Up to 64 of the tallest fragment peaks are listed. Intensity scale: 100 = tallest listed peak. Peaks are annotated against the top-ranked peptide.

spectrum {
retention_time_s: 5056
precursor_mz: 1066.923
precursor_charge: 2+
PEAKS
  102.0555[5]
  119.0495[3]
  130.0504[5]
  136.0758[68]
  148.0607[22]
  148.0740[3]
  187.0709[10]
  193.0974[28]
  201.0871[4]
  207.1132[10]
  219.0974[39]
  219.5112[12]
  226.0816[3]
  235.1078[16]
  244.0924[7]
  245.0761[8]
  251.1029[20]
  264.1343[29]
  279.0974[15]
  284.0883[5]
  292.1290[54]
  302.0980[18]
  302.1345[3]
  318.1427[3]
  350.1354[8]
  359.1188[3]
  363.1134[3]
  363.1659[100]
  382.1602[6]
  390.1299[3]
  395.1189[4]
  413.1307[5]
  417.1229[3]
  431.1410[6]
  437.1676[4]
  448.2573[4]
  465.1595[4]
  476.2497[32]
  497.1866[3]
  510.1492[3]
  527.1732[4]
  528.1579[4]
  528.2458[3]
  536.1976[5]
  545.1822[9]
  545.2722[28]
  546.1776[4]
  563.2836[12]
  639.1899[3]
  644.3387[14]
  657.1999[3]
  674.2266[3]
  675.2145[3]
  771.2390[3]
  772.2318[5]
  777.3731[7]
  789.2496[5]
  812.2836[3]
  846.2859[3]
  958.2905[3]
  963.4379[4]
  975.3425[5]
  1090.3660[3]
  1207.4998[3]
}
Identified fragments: y1 at 148.0607, y2 at 219.0974, y3 at 382.1602, y4 at 497.1866, y7 at 812.2836, b2 at 292.1290, b3 at 363.1659, b4 at 476.2497, b5 at 563.2836, b7 at 777.3731, b9 at 963.4379, b11 at 1207.4998, y1-H2O at 130.0504, y2-H2O at 201.0871, b5-H2O at 545.2722, b6-H2O at 644.3387, a1 at 193.0974, a2 at 264.1343, a4 at 448.2573, int(GE) at 187.0709, int(YA-CO) at 207.1132, int(EN-H2O) at 226.0816, int(YA) at 235.1078, int(EN) at 244.0924, int(ED) at 245.0761, int(DY-CO) at 251.1029, int(DY) at 279.0974, int(DGE-H2O) at 284.0883, int(DGE) at 302.0980, int(SVD) at 302.1345, int(DYA) at 350.1354, int(DEN) at 359.1188, int(DGED) at 417.1229, int(GEDE) at 431.1410, int(GEDY) at 465.1595, Imm-E at 102.0555, Imm-Y at 136.0758
Candidates, best first:
1. [Carbamidomethyl]-YAALSVDGEDENEGEDYAE: likely, 75%
2. other: unlikely, 25%

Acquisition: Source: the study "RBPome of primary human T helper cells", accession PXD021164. The sample comes from Homo sapiens. Conditions of this sample: material: CD4+ T helper cells (TH0 culture); treatment: UV crosslinking; extract: oligo-dT RNA interactome capture eluate, RNase treated. Protease for the digest: trypsin. MS instrument: Q Exactive HF | fragmentation: HCD.